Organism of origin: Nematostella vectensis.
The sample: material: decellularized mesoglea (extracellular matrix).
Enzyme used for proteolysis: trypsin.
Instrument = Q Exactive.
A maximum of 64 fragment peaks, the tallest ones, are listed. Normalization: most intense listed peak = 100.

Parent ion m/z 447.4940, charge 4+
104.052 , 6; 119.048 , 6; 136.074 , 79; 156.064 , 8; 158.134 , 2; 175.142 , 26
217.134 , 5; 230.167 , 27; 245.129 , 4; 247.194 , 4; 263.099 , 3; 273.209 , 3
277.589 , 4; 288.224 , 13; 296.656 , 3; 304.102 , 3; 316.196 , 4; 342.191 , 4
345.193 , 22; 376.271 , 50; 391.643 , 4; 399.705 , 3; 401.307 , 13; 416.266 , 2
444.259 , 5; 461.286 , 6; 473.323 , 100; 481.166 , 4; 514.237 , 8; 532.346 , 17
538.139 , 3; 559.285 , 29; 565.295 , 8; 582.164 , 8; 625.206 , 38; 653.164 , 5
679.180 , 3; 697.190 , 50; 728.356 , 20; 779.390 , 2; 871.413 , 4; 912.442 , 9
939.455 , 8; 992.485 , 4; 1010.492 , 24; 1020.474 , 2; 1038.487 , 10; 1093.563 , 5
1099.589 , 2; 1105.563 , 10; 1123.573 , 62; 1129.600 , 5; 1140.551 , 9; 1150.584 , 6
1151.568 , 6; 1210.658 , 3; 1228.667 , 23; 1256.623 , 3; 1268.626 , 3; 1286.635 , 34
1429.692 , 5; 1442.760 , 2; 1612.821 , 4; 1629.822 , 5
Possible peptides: unknown
Measured neutral mass: 1785.947 Da